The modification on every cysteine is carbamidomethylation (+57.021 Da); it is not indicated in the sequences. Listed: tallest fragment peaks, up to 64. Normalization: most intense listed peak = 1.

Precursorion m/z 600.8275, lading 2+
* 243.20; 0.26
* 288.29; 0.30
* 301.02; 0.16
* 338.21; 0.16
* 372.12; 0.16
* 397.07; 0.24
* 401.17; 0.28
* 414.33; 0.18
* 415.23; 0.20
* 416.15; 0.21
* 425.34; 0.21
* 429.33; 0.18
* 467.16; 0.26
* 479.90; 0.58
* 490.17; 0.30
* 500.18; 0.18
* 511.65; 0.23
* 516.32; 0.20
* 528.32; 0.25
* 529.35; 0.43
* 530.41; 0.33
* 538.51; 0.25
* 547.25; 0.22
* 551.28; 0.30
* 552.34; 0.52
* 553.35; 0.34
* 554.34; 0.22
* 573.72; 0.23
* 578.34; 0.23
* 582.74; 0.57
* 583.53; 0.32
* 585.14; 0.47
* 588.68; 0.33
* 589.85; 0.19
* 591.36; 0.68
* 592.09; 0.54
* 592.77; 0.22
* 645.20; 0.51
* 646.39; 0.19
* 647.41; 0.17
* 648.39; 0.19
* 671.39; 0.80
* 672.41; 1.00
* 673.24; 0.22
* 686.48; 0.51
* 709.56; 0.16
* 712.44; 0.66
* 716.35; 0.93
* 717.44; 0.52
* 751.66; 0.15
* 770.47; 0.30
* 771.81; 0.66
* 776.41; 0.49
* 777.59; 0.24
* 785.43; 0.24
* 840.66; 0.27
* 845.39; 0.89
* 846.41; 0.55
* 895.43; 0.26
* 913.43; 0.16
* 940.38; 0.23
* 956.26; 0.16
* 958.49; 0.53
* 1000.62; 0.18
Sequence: ELIEADEIIR (99%)
PTMs: none | Monoisotopic mass: 1199.6398 Da | Error: +0.6 ppm | Explained intensity: 35% | Backbone bonds with an ion: 7 of 9 | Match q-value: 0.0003 | From protein: Uncharacterized protein (KP509_34G055000, A0A8T2QK62) | Position in protein: 2457-2466 | Precursor neutral mass: 1199.640 Da | Order not shown by the fragments: E1-L2, I9-R10
Peak assignments:
- y2, 288.29
- y3, 401.17
- y5, 645.20
- y6, 716.35
- y7, 845.39
- y8, 958.49
- y8++, 479.90
- b2, 243.20
- b6, 671.39
- b8, 913.43
- b3-H2O, 338.21
- b4-H2O, 467.16
- b8-H2O, 895.43
- precursor-H2O++, 592.09
- y5 iso1, 646.39
- y6 iso1, 717.44
- y7 iso1, 846.41

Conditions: Source organism: Ceratopteris richardii. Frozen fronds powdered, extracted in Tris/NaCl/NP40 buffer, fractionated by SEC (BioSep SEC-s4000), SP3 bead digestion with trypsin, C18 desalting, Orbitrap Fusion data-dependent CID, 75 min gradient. Conditions of this sample: run type: fraction series; material: frond extract; extract: native extract, size exclusion chromatography. The enzyme used for digestion was trypsin. MS instrument: Orbitrap Fusion. Fragments were measured at unit resolution, so match them within 0.5 m/z.